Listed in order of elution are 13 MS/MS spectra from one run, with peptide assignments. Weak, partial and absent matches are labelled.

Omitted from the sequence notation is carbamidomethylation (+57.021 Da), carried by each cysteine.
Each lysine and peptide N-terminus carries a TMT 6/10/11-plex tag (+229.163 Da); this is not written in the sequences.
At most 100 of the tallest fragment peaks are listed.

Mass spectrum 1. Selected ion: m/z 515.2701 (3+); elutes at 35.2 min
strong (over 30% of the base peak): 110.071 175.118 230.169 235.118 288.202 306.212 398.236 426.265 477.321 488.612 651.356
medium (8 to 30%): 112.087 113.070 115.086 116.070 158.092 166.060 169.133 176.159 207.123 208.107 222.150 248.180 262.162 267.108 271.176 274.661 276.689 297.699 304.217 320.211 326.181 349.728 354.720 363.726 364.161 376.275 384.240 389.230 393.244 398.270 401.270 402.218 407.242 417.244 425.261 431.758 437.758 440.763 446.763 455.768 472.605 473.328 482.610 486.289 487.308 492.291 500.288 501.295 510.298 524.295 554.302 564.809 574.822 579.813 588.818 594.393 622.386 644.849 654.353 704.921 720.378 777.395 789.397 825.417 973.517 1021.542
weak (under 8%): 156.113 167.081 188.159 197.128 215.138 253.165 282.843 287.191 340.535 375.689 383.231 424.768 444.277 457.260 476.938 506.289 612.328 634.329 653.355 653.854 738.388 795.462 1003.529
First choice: GRPVS[Phospho]SPHELR
Match probability: 0.70
Other candidates: GRPVSS[Phospho]PHELR - 0.30
The fragments leave the site open.
Fragment matches (first sequence): immonium H (110.071), immonium R-NH3 (112.087), y1-NH3 (158.092), int(PV-CO) (169.133), y1 (175.118), int(PV) (197.128), int(PH-CO) (207.123), b2²⁺ (222.150), whole tag (230.169), int(PH) (235.118), b3-NH3²⁺ (262.162), int(HE) (267.108), y2-NH3 (271.176), b1 (287.191), y2 (288.202), b4²⁺ (320.211), y5²⁺ (326.181), b5-H3PO4²⁺ (354.720), int(PHE) (364.161), b6-H3PO4²⁺ (398.236), y3 (417.244), b2-NH3 (426.265), b7-H3PO4²⁺ (446.763), p-H3PO4³⁺ (482.610), y4 (554.302), b9-H3PO4²⁺ (579.813), b4-NH3 (622.386), y5-NH3 (634.329), y5 (651.356), y6-H2O (720.378), y6 (738.388), b6-H3PO4 (795.462), y9-H3PO4 (1003.529)

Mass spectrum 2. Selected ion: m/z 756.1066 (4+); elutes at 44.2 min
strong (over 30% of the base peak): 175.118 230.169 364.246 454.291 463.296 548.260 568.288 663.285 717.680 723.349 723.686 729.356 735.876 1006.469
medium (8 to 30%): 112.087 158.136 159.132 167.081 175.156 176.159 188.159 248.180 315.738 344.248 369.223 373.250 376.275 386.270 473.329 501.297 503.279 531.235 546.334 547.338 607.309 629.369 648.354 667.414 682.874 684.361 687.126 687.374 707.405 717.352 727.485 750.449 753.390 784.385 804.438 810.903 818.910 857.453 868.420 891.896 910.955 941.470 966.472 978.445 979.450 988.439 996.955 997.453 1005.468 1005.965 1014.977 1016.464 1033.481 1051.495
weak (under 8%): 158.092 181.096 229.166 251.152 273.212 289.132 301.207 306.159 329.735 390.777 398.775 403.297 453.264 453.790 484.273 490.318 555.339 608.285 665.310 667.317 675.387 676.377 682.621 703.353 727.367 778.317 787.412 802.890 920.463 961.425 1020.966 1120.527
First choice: AKS[Phospho]PT[Phospho]PSPS[Phospho]PPRNSDQEGGGK
Match probability: 0.65
Other candidates: AKS[Phospho]PT[Phospho]PS[Phospho]PSPPRNSDQEGGGK - 0.15; AKS[Phospho]PTPS[Phospho]PS[Phospho]PPRNSDQEGGGK - 0.10; AKSPT[Phospho]PS[Phospho]PS[Phospho]PPRNSDQEGGGK - 0.05
The fragments leave the site open.
Fragment matches (first sequence): immonium R-NH3 (112.087), whole tag (230.169), a1 (273.212), b1 (301.207), b2²⁺ (329.735), b3-H3PO4²⁺ (364.246), y1 (376.275), y3 (490.318), b5-H3PO4²⁺ (503.279), y4 (547.338), y5 (676.377), y12-NH3²⁺ (727.367), b3-H3PO4 (727.485), y12²⁺ (735.876), y6-NH3 (787.412), y6 (804.438), y14-H3PO4²⁺ (818.910), y16-H3PO4²⁺ (910.955)

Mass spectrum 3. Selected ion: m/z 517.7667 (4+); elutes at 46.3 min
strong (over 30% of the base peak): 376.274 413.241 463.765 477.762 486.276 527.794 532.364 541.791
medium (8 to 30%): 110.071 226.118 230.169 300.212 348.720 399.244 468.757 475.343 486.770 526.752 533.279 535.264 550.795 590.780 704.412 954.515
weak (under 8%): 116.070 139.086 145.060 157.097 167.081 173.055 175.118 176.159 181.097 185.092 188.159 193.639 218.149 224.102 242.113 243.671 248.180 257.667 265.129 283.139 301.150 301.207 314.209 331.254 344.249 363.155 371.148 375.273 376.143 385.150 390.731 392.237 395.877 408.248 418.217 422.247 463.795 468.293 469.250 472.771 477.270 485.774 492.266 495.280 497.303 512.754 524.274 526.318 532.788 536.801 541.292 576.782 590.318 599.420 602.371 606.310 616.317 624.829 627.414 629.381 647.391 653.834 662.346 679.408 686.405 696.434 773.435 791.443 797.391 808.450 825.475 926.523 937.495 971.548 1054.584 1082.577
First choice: RQLS[Phospho]EEQPSGN[Deamidated]GVK
Match probability: 0.90
Fragment matches: int(SG) (145.060), int(GV) (157.097), int(PS-H2O) (167.081), int(GN[Deamidated]) (173.055), int(PS) (185.092), b1²⁺ (193.639), int(PSG-H2O) (224.102), int(QP) (226.118), whole tag (230.169), int(PSG) (242.113), b2²⁺ (257.667), b3²⁺ (314.209), b4-H3PO4²⁺ (348.720), y1 (376.274), b5-H3PO4²⁺ (413.241), y2 (475.343), b6-H3PO4²⁺ (477.762), b2-NH3 (497.303), b6²⁺ (526.752), y3 (532.364), b7-H3PO4²⁺ (541.791), b8-H3PO4²⁺ (590.318), b7²⁺ (590.780), a3 (599.420), b3 (627.414), y4-H2O (629.381), y4 (647.391), b10-H3PO4²⁺ (662.346), b4-H3PO4 (696.434), y5 (704.412), y6-H2O (773.435), y6 (791.443), b5-H3PO4 (825.475), b6-H3PO4 (954.515), b7-H3PO4 (1082.577)

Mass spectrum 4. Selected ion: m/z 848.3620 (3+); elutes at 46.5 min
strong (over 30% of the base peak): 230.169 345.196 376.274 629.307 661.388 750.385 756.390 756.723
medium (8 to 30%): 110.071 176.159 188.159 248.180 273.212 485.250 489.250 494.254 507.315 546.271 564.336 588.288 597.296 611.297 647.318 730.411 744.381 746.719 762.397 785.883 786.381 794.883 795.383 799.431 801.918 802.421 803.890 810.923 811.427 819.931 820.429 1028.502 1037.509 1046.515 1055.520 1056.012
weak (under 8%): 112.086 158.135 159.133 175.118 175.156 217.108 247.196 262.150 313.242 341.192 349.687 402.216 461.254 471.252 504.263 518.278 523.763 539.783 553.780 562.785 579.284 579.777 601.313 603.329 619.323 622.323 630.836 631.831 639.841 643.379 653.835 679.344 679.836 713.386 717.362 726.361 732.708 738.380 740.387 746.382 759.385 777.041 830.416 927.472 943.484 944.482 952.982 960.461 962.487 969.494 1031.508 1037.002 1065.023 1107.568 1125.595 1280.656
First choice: DGSGTPS[Phospho]RHSLSGS[Phospho]S[Phospho]PGMK
Match probability: 0.45
Other candidates: DGSGTPS[Phospho]RHSLS[Phospho]GSS[Phospho]PGMK - 0.25; DGSGTPSRHS[Phospho]LSGS[Phospho]S[Phospho]PGMK - 0.15; DGSGTPSRHS[Phospho]LS[Phospho]GSS[Phospho]PGMK - 0.10
The fragments leave the site open.
Fragment matches (first sequence): immonium H (110.071), immonium R-NH3 (112.086), whole tag (230.169), b1 (345.196), y1 (376.274), b2 (402.216), a3 (461.254), b8-H3PO4²⁺ (485.250), b3 (489.250), y2 (507.315), a4 (518.278), b4 (546.271), b9-H3PO4²⁺ (553.780), y3 (564.336), b10-H3PO4²⁺ (597.296), a5 (619.323), b5-H2O (629.307), y4-H2O (643.379), b5 (647.318), b11-H3PO4²⁺ (653.835), y4 (661.388), b6-H2O (726.361), y5-H3PO4 (730.411), b8-H3PO4 (969.494)

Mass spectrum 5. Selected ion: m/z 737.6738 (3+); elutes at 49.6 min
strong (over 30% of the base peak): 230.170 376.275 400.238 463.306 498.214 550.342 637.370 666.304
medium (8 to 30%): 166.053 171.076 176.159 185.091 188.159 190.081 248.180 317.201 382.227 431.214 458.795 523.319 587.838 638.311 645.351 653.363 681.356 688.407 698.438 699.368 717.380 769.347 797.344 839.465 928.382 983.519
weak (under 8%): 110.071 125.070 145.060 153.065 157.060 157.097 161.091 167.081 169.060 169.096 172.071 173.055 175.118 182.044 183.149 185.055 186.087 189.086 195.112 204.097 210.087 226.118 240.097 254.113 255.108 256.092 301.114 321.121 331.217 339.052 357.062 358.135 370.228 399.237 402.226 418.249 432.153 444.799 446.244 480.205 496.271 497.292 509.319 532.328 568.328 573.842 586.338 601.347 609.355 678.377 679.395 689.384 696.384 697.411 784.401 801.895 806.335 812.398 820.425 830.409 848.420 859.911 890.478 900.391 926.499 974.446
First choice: ST[Phospho]PAMMN[Deamidated]GQGSTTSSSK
Match probability: 0.75
Other candidates: ST[Phospho]PAMMNGQGSTTSSSK at M+1 - 0.10; anything else - 0.15
Deamidation and a 13C precursor both add about 1 Da.
Fragment matches (first sequence): int(GS) (145.060), int(ST-CO) (161.091), int(PA) (169.096), int(ST-H2O) (171.076), int(N[Deamidated]G) (173.055), int(GQ) (186.087), int(ST) (189.086), whole tag (230.170), int(N[Deamidated]GQ) (301.114), b1 (317.201), int(N[Deamidated]GQG) (358.135), y1 (376.275), b2-H3PO4 (400.238), int(MN[Deamidated]GQ) (432.153), y2 (463.306), b2-H2O (480.205), b3-H3PO4 (497.292), b2 (498.214), y3-H2O (532.328), y3 (550.342), b4-H3PO4 (568.328), y4 (637.370), a4 (638.311), b4 (666.304), b5-H3PO4 (699.368), a5 (769.347), b5 (797.344), b6-H3PO4 (830.409), y6 (839.465), a6 (900.391), y7 (926.499), b6 (928.382), y8 (983.519)

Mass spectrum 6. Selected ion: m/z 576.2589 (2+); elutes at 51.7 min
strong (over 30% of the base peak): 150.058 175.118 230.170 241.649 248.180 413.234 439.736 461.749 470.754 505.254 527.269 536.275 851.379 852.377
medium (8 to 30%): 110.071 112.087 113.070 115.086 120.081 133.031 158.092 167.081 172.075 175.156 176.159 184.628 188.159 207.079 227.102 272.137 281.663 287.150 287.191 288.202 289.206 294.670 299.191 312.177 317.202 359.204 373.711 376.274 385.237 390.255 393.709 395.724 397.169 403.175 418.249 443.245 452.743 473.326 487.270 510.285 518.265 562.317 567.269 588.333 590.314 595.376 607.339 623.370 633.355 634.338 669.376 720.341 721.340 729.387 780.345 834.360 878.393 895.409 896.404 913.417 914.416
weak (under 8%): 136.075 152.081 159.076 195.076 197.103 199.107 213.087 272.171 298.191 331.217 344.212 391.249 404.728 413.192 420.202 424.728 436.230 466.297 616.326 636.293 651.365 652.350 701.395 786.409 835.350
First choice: STS[Phospho]FRGGM
Match probability: 0.90
Fragment matches: immonium R-NH3 (112.087), immonium F (120.081), y1 (150.058), y2 (207.079), whole tag (230.170), a1 (289.206), b1 (317.202), a2 (390.255), b5-H3PO4²⁺ (395.724), y4-NH3 (403.175), b2 (418.249), y4 (420.202), b7-H3PO4²⁺ (452.743), b3-H3PO4 (487.270), p-H3PO4²⁺ (527.269), y5 (567.269), b4-H3PO4 (634.338), y6-H3PO4 (636.293)

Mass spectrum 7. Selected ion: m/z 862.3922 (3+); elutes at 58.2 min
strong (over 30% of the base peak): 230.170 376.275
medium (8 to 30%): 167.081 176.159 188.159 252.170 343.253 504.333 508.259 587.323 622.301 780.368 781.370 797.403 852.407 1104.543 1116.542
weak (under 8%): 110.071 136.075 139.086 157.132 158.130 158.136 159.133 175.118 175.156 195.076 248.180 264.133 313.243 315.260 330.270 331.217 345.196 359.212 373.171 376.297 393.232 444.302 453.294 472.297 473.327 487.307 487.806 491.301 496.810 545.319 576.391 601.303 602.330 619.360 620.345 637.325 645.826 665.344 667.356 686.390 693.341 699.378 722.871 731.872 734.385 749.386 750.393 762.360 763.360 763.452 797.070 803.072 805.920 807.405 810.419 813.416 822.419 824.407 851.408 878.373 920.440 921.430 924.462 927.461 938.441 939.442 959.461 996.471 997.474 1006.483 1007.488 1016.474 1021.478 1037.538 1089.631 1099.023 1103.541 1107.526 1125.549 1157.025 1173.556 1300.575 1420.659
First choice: DYNASASTIS[Phospho]PPSSM[Oxidation]EEDK at M+2
Match probability: 0.65
Other candidates: DYNASASTISPPSS[Phospho]M[Oxidation]EEDK at M+2 - 0.15; DYNASASTISPPS[Phospho]SM[Oxidation]EEDK at M+2 - 0.10; DYNASAST[Phospho]ISPPSSM[Oxidation]EEDK at M+2 - 0.10
The fragments leave the site open.
Fragment matches (first sequence): immonium Y (136.075), whole tag (230.170), b1 (345.196), y1 (376.275), y2 (491.301), b2 (508.259), y3-H2O (602.330), y3 (620.345), b3 (622.301), a4 (665.344), b4 (693.341), y4 (749.386), y4 M+1 (750.393), b5-H2O (762.360), b5-H2O M+1 (763.360), b5 (780.368), b5 M+1 (781.370), b6 (851.408), b6 M+1 (852.407), b7 (938.441), b7 M+1 (939.442), y7-CH4SO (1006.483), y7-CH4SO M+1 (1007.488), b8-H2O (1021.478), y8-CH4SO (1103.541), y8-CH4SO M+1 (1104.543)

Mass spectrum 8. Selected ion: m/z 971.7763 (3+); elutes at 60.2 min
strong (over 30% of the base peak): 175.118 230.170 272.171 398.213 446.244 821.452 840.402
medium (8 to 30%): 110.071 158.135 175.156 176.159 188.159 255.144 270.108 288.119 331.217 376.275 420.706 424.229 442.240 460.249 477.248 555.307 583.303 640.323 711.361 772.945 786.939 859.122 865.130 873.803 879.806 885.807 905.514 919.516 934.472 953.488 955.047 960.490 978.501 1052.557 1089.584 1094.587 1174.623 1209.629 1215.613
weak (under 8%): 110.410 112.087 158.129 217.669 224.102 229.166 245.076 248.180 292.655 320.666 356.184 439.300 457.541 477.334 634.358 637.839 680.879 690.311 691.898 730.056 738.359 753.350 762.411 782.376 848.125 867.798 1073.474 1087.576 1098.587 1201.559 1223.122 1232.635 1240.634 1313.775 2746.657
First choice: TDHGAEIVYKS[Phospho]PVVS[Phospho]GDTS[Phospho]PR
Match probability: 0.90
Fragment matches: immonium H (110.071), immonium R-NH3 (112.087), y1 (175.118), whole tag (230.170), y2-NH3 (255.144), y2 (272.171), b4²⁺ (320.666), b1 (331.217), b5²⁺ (356.184), b6²⁺ (420.706), y4-H3PO4 (442.240), b2 (446.244), b7²⁺ (477.248), a3 (555.307), b3 (583.303), b4 (640.323), b5 (711.361), b10²⁺ (786.939), b11-H3PO4²⁺ (821.452), b6 (840.402), b13-H3PO4²⁺ (919.516), b7 (953.488), b8 (1052.557), b9 (1215.613)

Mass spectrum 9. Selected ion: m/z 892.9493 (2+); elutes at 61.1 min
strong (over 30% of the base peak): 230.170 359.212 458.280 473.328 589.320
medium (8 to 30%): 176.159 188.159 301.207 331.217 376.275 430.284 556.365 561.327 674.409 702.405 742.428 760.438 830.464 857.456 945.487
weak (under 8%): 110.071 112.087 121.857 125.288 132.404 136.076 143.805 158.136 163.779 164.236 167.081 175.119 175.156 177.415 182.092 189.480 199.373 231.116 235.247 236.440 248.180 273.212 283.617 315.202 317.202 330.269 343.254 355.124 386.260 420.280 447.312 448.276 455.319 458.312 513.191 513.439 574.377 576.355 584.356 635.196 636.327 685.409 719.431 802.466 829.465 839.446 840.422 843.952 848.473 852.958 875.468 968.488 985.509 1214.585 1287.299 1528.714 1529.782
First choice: EVMLQN[Deamidated]GET[Phospho]PK
Match probability: 0.90
Fragment matches: whole tag (230.170), int(VM) (231.116), a1 (331.217), b1 (359.212), y1 (376.275), a2 (430.284), y2-H2O (455.319), b2 (458.280), y2 (473.328), y3-H3PO4 (556.365), a3 (561.327), b3 (589.320), y3-H2O (636.327), a4 (674.409), y4-H3PO4 (685.409), b4 (702.405), y5-H3PO4 (742.428), a5 (802.466), b5 (830.464), p-H3PO4²⁺ (843.952), y6-H3PO4 (857.456), b6 (945.487), y7-H3PO4 (985.509), b9-H3PO4 (1214.585)

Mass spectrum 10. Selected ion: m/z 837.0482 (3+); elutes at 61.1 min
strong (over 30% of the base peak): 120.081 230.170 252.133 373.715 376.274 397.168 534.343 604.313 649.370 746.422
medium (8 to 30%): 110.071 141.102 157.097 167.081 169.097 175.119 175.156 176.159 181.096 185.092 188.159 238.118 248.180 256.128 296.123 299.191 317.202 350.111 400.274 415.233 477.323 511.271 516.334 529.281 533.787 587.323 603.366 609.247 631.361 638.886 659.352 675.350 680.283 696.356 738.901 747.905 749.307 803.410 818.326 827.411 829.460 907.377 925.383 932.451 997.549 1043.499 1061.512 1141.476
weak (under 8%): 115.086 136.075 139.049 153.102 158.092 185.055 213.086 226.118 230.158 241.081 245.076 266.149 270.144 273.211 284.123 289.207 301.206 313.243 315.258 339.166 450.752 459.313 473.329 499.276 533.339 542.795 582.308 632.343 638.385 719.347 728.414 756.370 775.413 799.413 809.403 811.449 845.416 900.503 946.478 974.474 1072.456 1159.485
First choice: S[Phospho]PDASSAFSPAS[Phospho]PATPN[Deamidated]GTK
Match probability: 0.90
Fragment matches: immonium F (120.081), int(PA-CO) (141.102), int(SP-CO) (157.097), int(SP-H2O) (167.081), int(PA) (169.097), int(SP) (185.092), int(PD) (213.086), y2-H2O²⁺ (230.158), whole tag (230.170), int(SPA-H2O) (238.118), int(PAT-H2O) (252.133), int(SPA) (256.128), int(PAT) (270.144), int(PDA) (284.123), y5²⁺ (373.715), y1 (376.274), b1 (397.168), y6-H2O²⁺ (415.233), y7-H2O²⁺ (450.752), y2-H2O (459.313), y2 (477.323), y8-H2O²⁺ (499.276), b3-H3PO4 (511.271), y3-H2O (516.334), y3 (534.343), y9-H3PO4²⁺ (542.795), b4-H3PO4 (582.308), b3 (609.247), y4-H2O (631.361), y4-NH3 (632.343), y4 (649.370), b4 (680.283), y12²⁺ (719.347), y5-H2O (728.414), y5 (746.422), b5-H2O (749.307), b6-H3PO4 (756.370), b7-H3PO4 (827.411), y6-H2O (829.460), y7-H2O (900.503), b7-H2O (907.377), b7 (925.383), b8-H3PO4 (974.474), y8-H2O (997.549), b9-H3PO4 (1061.512), b8 (1072.456), b9-H2O (1141.476), b9 (1159.485)

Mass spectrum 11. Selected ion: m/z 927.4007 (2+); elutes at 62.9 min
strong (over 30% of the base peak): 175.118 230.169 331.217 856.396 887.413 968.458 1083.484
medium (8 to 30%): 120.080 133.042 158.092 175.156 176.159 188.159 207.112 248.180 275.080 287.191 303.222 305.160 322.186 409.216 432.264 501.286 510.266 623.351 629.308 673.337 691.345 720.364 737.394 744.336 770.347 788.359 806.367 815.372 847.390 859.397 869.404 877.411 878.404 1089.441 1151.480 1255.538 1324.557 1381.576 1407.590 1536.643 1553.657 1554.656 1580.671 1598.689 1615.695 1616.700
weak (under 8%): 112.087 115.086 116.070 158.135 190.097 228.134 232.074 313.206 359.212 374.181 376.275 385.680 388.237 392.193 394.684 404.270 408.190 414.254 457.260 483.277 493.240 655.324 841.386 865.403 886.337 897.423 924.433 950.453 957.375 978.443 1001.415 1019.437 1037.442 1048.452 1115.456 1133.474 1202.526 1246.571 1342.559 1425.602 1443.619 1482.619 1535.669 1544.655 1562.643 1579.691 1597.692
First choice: TTS[Phospho]GDDACNLTSFR
Match probability: 0.98
Fragment matches: immonium R-NH3 (112.087), immonium F (120.080), immonium C(cam) (133.042), y1-NH3 (158.092), y1 (175.118), int(NL) (228.134), whole tag (230.169), int(AC) (232.074), int(CN) (275.080), a1 (303.222), y2-NH3 (305.160), y2 (322.186), b1 (331.217), y3-NH3 (392.193), a2 (404.270), y3 (409.216), b2-H2O (414.254), b2 (432.264), y4-NH3 (493.240), b3-H3PO4 (501.286), y4 (510.266), y5 (623.351), b5-H3PO4 (673.337), y6-NH3 (720.364), y6 (737.394), b6-H3PO4 (788.359), b7-H3PO4 (859.397), p-H3PO4²⁺ (878.404), b6 (886.337), y7 (897.423), y8-H2O (950.453), b7 (957.375), y8 (968.458), b8-H3PO4 (1019.437), y9 (1083.484), b9-H3PO4 (1133.474), y11 (1255.538), y12-H3PO4 (1324.557), y13-H3PO4 (1425.602)

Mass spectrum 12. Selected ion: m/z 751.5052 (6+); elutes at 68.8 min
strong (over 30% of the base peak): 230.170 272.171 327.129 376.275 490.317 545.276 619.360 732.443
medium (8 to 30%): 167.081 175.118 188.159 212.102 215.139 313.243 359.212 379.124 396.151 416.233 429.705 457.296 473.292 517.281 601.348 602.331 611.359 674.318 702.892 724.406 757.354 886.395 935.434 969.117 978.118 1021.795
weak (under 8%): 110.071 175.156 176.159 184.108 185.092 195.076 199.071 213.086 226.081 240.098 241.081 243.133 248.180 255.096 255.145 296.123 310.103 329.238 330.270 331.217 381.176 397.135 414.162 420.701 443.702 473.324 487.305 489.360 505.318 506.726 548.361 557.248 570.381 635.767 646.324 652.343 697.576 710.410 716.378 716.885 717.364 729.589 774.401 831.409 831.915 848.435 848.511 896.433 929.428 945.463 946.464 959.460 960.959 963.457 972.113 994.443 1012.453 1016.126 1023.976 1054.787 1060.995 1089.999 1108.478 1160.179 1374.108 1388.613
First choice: EGEET[Phospho]EGS[Phospho]EEDDKENDKTEEMPNDSVLENK at M+1
Match probability: 0.40
Other candidates: EGEET[Phospho]EGSEEDDKENDKT[Phospho]EEMPNDSVLENK at M+1 - 0.15; EGEET[Phospho]EGSEEDDKENDKTEEMPNDS[Phospho]VLENK at M+1 - 0.15; EGEET[Phospho]EGS[Phospho]EEDDKEN[Deamidated]DKTEEMPNDSVLENK - 0.10; anything else - 0.20
Fragment matches (first sequence): whole tag (230.170), int(PND) (327.129), a1 (331.217), b1 (359.212), y1 (376.275), int(PNDS) (414.162), b2 (416.233), y2-NH3 (473.292), y2 (490.317), b3 (545.276), y3-H2O (601.348), y3-NH3 (602.331), y3 (619.360), a4 (646.324), b4 (674.318), int(DKEN) (716.378), int(EDDK) (717.364), y4 (732.443), b5-H3PO4 (757.354), b6-H3PO4 (886.395)

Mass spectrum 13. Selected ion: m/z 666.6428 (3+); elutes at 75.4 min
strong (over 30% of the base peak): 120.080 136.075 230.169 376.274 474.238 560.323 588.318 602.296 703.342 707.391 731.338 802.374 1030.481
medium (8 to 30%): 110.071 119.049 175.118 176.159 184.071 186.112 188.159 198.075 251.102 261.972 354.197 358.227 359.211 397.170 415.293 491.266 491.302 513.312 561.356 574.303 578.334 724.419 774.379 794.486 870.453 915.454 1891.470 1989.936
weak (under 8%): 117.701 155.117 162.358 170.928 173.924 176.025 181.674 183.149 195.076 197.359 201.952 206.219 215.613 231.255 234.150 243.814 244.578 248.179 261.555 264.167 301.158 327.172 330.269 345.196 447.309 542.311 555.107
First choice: EDQEALDYFS[Phospho]DK
Match probability: 0.99
Fragment matches: immonium F (120.080), immonium Y (136.075), whole tag (230.169), y4-H3PO4²⁺ (354.197), b1 (359.211), y1 (376.274), b2 (474.238), y2 (491.302), y3-H3PO4 (560.323), a3 (574.303), b3 (602.296), a4 (703.342), y4-H3PO4 (707.391), b4 (731.338), a5 (774.379), b5 (802.374), y5-H3PO4 (870.453), b6 (915.454), b7 (1030.481)

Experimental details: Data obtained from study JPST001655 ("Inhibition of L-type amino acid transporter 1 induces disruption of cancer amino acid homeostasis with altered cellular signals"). The sample analysed here came from Homo sapiens. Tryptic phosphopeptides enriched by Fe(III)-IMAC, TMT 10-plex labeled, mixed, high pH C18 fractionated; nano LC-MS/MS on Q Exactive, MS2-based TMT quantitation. Recorded for this sample: material: biliary tract cancer cells; strain: KKU-055; time: 30 min; extract: Fe(III)-IMAC phosphopeptide enrichment. Enzyme used for proteolysis: trypsin. The mass spectrometer was Q Exactive.